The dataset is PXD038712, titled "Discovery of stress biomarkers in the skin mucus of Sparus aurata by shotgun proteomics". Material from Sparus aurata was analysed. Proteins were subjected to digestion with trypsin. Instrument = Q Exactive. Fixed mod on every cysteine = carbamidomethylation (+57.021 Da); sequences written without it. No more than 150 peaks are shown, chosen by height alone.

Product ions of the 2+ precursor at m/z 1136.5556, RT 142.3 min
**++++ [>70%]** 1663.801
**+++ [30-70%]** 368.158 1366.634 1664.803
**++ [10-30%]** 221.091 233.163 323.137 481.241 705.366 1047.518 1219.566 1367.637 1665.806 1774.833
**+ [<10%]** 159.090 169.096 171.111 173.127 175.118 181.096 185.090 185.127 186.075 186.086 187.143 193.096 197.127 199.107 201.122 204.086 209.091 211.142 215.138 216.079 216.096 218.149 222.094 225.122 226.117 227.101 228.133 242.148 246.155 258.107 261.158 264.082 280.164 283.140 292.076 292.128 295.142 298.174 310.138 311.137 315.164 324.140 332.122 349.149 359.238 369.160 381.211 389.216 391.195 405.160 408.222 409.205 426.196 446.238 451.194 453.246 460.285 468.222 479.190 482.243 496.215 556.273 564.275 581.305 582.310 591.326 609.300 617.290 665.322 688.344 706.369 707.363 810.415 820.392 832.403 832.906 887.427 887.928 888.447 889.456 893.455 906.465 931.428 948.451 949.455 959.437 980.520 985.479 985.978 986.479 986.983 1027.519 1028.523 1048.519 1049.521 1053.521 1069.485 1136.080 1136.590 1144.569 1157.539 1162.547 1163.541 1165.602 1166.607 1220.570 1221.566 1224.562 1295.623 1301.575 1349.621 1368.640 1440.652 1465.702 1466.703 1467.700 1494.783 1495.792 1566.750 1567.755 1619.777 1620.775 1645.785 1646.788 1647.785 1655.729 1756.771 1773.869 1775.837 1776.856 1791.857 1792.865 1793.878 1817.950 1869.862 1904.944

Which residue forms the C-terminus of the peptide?
Arginine (R).

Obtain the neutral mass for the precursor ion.
With 1.00728 as the proton mass, (m/z − 1.00728) × 2 = 2271.097 Da.

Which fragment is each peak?
y1 at 175.118, y2 at 246.155, y3 at 359.238, y4 at 460.285, y5 at 591.326, y6 at 705.366, y7 at 820.392, y8 at 948.451, y9 at 1047.518, y10 at 1162.547, y11 at 1219.566, y12 at 1366.634, y13 at 1465.702, y14 at 1566.750, y15 at 1663.801, y15^2 at 832.403, y16 at 1791.857, y17 at 1904.944, b2 at 221.091, b3 at 368.158, b4 at 481.241, b5 at 609.300, b8 at 906.465, y8-NH3 at 931.428, y15-H2O at 1645.785, y16-NH3 at 1774.833, y16-H2O^2 at 887.427, b6-H2O at 688.344, a2 at 193.096, a4 at 453.246, a5 at 581.305, PT-CO internal at 171.111, TV-CO internal at 173.127, PT-H2O internal at 181.096, IA internal at 185.127, TI-CO internal at 187.143, TI-H2O internal at 197.127, PT internal at 199.107, TV internal at 201.122, TI internal at 215.138, QP internal at 226.117, VQ internal at 228.133, FI-CO internal at 233.163, IQ internal at 242.148, FI internal at 261.158, PTV-H2O internal at 280.164, YF-CO internal at 283.140, PTV internal at 298.174, YF internal at 311.137, FIQ internal at 389.216, PTVFGD internal at 617.290, b2 M+1 at 222.094, b3 M+1 at 369.160, b4 M+1 at 482.243, a5 M+1 at 582.310, y6 M+1 at 706.369, y15^2 M+1 at 832.906, y16-H2O^2 M+1 at 887.928, y8 M+1 at 949.455, y9 M+1 at 1048.519, y9 M+2 at 1049.521, y10 M+1 at 1163.541, y11 M+1 at 1220.570, y11 M+2 at 1221.566, y12 M+1 at 1367.637, y12 M+2 at 1368.640, y13 M+1 at 1466.703, y13 M+2 at 1467.700, y14 M+1 at 1567.755, y15-H2O M+1 at 1646.788, y15-H2O M+2 at 1647.785, y15 M+1 at 1664.803, y15 M+2 at 1665.806, y16-NH3 M+1 at 1775.837, y16 M+1 at 1792.865, y16 M+2 at 1793.878

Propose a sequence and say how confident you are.
GYFIQPTVFGDVQDNMTIAR
Reliability: near certain, 99%

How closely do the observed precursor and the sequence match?
-1.2 ppm, based on a calculated m/z of 1136.5570.

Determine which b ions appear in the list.
b2, b3, b4, b5 and b8.

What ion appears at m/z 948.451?
m/z 948.451 represents y8, namely the last 8 residues (QDNMTIAR), charge 1+.

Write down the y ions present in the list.
y1, y2, y3, y4, y5, y6, y7, y8, y9, y10, y11, y12, y13, y14, y15, y16 and y17.